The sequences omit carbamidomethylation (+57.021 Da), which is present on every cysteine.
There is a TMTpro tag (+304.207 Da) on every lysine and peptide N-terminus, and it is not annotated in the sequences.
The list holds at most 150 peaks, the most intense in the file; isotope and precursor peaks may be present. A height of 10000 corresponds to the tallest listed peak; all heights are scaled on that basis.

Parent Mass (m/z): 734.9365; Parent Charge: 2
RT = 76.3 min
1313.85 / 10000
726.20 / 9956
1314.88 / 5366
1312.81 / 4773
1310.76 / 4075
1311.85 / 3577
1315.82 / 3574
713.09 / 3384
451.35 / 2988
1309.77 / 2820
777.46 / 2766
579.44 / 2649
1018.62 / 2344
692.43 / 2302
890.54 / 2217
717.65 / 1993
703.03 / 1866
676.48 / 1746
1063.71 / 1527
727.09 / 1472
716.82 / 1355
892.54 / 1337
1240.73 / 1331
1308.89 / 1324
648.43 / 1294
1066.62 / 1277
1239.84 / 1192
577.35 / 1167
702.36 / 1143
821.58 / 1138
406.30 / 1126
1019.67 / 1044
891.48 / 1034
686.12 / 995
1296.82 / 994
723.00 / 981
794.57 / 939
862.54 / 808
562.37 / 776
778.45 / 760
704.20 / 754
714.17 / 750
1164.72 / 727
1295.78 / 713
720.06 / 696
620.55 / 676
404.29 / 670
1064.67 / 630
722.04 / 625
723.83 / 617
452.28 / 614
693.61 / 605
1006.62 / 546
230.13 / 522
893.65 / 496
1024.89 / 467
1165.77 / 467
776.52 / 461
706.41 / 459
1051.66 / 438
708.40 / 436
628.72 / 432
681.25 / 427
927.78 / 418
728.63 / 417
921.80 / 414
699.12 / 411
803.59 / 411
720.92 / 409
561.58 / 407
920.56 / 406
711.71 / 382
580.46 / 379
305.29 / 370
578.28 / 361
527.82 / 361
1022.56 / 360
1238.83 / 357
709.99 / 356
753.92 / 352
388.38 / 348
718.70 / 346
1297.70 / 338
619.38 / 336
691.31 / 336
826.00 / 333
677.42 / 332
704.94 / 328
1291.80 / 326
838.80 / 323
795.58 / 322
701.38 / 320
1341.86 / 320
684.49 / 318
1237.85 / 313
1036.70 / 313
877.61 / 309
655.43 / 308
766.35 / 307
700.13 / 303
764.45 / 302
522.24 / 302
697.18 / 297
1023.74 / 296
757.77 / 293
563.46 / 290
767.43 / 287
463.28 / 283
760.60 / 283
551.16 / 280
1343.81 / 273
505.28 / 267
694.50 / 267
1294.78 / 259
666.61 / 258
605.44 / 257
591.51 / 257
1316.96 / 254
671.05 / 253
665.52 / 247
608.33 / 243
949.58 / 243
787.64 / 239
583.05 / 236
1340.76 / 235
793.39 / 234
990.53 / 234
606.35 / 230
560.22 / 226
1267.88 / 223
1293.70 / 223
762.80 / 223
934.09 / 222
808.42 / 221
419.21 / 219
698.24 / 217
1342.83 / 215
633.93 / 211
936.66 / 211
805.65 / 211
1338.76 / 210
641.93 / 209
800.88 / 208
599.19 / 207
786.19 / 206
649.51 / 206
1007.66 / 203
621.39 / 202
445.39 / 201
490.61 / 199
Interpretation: TGNAEIQK
Certainty: confident
Runners-up: none close
Elemental formula: C51[13C]14H111N13[15N]4O20; Precursor mass error: +2.9 ppm; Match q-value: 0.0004; Protein match: Plakophilin-1 (PKP1, Q13835); Residues: 341-348; Species: Homo sapiens
Interpreted peaks: 726.20: precursor-H2O^2, 451.35: y1, 777.46: b5, 579.44: y2, 1018.62: b7, 692.43: y3, 890.54: b6, 1063.71: y7, 892.54: y5, 648.43: b4, 577.35: b3, 821.58: y4, 406.30: b1, 1019.67: b7 iso1, 891.48: b6 iso1, 862.54: a6, 562.37: y2-NH3, 778.45: b5 iso1, 1064.67: y7 iso1, 452.28: y1 iso1, 693.61: y3 iso1, 1006.62: y6, 893.65: y5 iso1, 803.59: y4-H2O, 580.46: y2 iso1, 578.28: b3 iso1, 563.46: y2-NH3 iso1, 463.28: b2, 649.51: b4 iso1, 1007.66: y6 iso1, 445.39: b2-H2O

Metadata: The sample was sourced from Homo sapiens. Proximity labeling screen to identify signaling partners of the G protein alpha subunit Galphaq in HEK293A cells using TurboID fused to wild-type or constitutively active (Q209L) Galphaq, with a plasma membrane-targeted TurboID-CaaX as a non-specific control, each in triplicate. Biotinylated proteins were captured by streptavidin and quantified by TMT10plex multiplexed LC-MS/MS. The sample: strain: HEK293A; material: cells; extract: streptavidin pulldown of biotinylated proteins; multiplexed conditions: Galphaq(Q209L)-TurboID, Galphaq(wild type)-TurboID, TurboID-CaaX control. Digestion of the proteins employed trypsin. Acquired on Orbitrap Fusion with CID. MS2 resolution: low (0.5 m/z tolerance).